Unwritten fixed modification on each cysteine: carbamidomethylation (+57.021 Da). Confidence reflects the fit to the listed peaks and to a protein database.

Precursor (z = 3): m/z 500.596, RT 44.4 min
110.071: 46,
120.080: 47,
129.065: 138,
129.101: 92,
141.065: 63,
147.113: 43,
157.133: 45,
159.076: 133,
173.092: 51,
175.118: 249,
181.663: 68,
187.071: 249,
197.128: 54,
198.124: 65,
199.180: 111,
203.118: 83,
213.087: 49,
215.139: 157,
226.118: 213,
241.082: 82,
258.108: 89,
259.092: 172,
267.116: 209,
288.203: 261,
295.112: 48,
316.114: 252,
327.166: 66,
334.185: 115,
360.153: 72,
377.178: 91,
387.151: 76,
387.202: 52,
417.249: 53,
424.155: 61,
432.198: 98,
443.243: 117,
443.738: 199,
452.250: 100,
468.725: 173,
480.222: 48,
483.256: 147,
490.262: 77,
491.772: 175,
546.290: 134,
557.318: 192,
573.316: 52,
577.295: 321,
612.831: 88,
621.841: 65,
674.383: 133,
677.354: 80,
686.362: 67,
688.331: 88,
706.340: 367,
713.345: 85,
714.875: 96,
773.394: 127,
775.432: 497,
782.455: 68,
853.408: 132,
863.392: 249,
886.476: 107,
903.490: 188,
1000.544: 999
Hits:
1. AGEEIPQTKEEIR [99%]
Modified residues: none
Chemical formula: C63H106N18O24
Calculated mass: 1498.7627 Da
Backbone bonds with an ion: 12 of 12
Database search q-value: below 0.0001
Protein: Polyketide synthase Pks13 (pks13, I6X8D2)
Organism: Mycobacterium tuberculosis
Measured neutral mass: 1498.766 Da
Peak labels:
  175.118 y1
  288.203 y2
  417.249 y3
  546.290 y4
  674.383 y5
  775.432 y6
  903.490 y7
  452.250 y7^2+
  1000.544 y8
  557.318 y9^2+
  621.841 y10^2+
  686.362 y11^2+
  714.875 y12^2+
  129.065 b2
  258.108 b3
  387.151 b4
  886.476 y7-NH3
  443.243 y7-H2O^2+
  443.738 y7-NH3^2+
  491.772 y8-H2O^2+
  612.831 y10-H2O^2+
  677.354 y11-H2O^2+
  159.076 internal-GE-CO
  187.071 internal-GE
  198.124 internal-PQ-CO
  226.118 internal-PQ
  241.082 internal-EE-H2O
  259.092 internal-EE
  316.114 internal-GEE
  327.166 internal-PQT
  713.345 internal-PQTKEE
Probable co-eluting peptide: M[Oxidation]FESLSDR, 2+, precursor 500.72. Ions: b2 295.112, y3 377.178, b3 424.155, y4 490.262, y5 577.295, y6 706.340, y7 853.408

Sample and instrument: Species of origin: Mycobacterium tuberculosis H37Rv. The protease used was trypsin. The mass spectrometer used for acquisition was Orbitrap Eclipse.